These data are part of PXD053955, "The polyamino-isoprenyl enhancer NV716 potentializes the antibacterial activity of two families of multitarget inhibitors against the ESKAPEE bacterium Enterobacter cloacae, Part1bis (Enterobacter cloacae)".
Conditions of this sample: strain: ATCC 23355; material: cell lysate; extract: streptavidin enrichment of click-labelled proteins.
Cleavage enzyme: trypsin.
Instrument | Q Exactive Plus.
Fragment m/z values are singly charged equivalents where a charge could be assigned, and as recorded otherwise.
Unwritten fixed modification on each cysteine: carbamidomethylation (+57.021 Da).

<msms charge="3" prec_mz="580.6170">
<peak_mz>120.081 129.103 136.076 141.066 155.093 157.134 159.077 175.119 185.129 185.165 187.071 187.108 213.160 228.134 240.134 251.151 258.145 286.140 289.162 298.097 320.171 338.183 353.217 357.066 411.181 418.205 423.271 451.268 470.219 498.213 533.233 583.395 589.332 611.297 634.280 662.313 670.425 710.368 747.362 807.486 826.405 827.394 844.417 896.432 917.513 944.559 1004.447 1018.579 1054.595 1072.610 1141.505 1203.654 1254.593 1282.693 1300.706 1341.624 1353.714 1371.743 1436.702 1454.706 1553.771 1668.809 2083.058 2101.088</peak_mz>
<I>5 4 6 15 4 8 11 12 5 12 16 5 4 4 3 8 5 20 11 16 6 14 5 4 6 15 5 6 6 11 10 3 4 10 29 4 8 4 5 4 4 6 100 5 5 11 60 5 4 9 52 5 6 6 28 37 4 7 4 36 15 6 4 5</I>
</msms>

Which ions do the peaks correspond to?
175.119 -> y1, 289.162 -> y2, 418.205 -> y3, 533.233 -> y4, 634.280 -> y5, 747.362 -> y6, 844.417 -> y7, 1004.447 -> y8, 1141.505 -> y9, 1254.593 -> y10, 1341.624 -> y11, 1454.706 -> y12, 1553.771 -> y13, 1668.809 -> y14, 187.071 -> b2, 286.140 -> b3, 896.432 -> b8, 826.405 -> y7-H2O, 827.394 -> y7-NH3, 662.313 -> y11-H2O^2+, 1436.702 -> y12-H2O, 159.077 -> a2, 258.145 -> a3, 185.165 -> VI-CO internal, 213.160 -> VI internal, 251.151 -> LH internal, 298.097 -> HC internal, 320.171 -> SLH-H2O internal, 338.183 -> SLH internal, 411.181 -> LHC internal, 451.268 -> ISLH internal, 498.213 -> SLHC internal

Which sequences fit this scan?
ADVISLHCPLTDENR
Assignment confidence: almost certain

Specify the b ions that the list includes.
b2, b3 and b8.